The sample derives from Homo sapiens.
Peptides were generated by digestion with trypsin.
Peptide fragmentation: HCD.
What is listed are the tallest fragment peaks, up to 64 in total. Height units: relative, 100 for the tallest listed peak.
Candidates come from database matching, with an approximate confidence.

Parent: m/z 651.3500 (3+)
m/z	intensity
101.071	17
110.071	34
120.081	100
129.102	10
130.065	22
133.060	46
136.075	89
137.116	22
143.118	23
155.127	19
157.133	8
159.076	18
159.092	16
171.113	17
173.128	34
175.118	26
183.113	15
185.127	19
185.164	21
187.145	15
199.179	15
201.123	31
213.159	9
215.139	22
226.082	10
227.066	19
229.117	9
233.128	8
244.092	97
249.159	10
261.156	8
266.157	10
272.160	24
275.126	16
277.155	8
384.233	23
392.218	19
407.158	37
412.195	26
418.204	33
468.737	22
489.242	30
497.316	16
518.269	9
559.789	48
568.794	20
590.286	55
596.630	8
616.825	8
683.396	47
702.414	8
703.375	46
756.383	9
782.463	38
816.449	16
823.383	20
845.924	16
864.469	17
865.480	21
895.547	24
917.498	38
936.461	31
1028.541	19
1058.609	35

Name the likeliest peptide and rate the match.
HHSALGYGLVTLLTAGGER
Probability: 0.99

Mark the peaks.
- immonium H, 110.071
- immonium Y, 136.075
- y1, 175.118
- int(GGE-18), 226.082
- int(GGE), 244.092
- int(SAL), 272.160
- b2, 275.126
- b8^2, 412.195
- y4, 418.204
- b9^2, 468.737
- y5, 489.242
- b10^2, 518.269
- b11-18^2, 559.789
- b11^2, 568.794
- y6, 590.286
- y7, 703.375
- y8, 816.449
- b8, 823.383
- y9, 917.498
- b9, 936.461

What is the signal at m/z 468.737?
At m/z 468.737: b9^2, corresponding to the first 9 residues (HHSALGYGL), charge 2+.

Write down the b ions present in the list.
b2, b8, b9, b10 and b11.